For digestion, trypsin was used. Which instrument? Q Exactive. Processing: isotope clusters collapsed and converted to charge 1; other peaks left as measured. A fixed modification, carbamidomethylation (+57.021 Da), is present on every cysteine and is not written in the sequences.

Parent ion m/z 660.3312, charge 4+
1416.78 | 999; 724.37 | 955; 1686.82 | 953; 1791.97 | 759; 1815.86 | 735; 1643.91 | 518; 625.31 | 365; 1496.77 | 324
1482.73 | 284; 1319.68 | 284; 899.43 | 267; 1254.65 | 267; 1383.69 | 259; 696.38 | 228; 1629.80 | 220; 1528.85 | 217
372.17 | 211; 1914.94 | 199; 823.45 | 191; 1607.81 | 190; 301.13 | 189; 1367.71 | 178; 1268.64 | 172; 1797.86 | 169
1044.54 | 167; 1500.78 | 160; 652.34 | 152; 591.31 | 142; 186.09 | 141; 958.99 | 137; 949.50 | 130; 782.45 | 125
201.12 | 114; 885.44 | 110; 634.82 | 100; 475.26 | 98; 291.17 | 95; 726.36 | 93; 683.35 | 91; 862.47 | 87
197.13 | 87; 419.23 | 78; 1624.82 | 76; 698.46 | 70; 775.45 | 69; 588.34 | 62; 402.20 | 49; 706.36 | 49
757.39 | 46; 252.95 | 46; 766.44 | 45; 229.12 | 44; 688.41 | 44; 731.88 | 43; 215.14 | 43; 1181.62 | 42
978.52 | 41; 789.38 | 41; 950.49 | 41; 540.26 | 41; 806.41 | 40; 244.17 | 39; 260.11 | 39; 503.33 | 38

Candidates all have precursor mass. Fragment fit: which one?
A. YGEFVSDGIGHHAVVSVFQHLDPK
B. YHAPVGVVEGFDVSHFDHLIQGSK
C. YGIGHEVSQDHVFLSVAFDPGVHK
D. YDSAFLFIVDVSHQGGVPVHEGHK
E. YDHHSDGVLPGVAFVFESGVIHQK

(B)
Looking at matched b and y ions, we get 2 for A, 19 for B, 1 for C, 1 for D and 1 for E.

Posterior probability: 0.99
Peak identities: y3 +GSK (291.17); y4 +Q (419.23); y7 +HLI (782.45); y9 +FD (1044.54); y10 +H (1181.62); y10 2+ (591.31); y11 +S (1268.64); y11 2+ (634.82); y12 +V (1367.71); y13 +D (1482.73); y14 +F (1629.80); y15 +G (1686.82); y16 +E (1815.86); y17 +V (1914.94); b2 +YH (301.13); b3 +A (372.17); b6 +PVG (625.31); b7 +V (724.37); b8 +V (823.45); y4-NH3 (402.20); y16-H2O (1797.86); y16-H2O 2+ (899.43); b7-H2O (706.36); a7 (696.38); int QG (186.09); int PV (197.13); int VE-CO (201.12); int VE (229.12)